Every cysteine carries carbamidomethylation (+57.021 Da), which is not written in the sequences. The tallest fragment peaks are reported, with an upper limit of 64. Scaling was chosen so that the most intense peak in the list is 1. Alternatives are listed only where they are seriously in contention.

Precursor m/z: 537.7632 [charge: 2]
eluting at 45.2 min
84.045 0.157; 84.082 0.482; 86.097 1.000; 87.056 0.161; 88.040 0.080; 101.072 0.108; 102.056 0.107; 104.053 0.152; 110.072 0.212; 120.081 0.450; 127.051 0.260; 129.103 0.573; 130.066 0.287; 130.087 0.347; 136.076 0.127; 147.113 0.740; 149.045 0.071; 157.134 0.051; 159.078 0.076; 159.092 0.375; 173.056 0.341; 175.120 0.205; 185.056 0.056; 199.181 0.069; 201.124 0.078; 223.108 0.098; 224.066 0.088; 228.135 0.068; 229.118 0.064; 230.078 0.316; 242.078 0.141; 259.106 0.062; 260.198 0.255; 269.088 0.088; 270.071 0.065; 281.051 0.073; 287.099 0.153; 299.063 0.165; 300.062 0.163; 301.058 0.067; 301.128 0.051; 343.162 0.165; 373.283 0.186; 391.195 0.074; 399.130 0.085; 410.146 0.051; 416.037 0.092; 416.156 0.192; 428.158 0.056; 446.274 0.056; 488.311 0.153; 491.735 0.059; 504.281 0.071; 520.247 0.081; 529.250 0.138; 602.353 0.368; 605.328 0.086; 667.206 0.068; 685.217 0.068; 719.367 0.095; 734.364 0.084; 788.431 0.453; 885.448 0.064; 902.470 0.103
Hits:
1. GDNWNDLLK 0.99
Modifications: none; Monoisotopic mass: 1073.5142 Da; Precursor error: -2.2 ppm; Explained intensity: 63%; Backbone bonds with an ion: 7 of 8; Source protein: Uncharacterized protein (FUG_LOCUS431643, A0A2H3FS21); Taxon: Gibberella zeae; Precursor neutral mass: 1073.512 Da
Identified fragments: y1 (147.113); y2 (260.198); y3 (373.283); y4 (488.311); y5 (602.353); y6 (788.431); y7 (902.470); b2 (173.056); b3 (287.099); y1-H2O (129.103); y1-NH3 (130.087); y7-NH3 (885.448); b3-H2O (269.088); b3-NH3 (270.071); b6-NH3 (685.217); a3 (259.106); parent-NH3^2 (529.250); internal DL-CO (201.124); internal DL (229.118); internal DN (230.078); internal NW (301.128); internal NDL (343.162); internal DNW (416.156); immonium K-NH3 (84.082); immonium L/I (86.097); immonium N (87.056); immonium D (88.040); immonium W (159.092)

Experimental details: Sample origin: Fusarium graminearum. Experimental condition: extract: stress granule-enriched fraction. Proteolytic enzyme: trypsin. Data acquired on Q Exactive.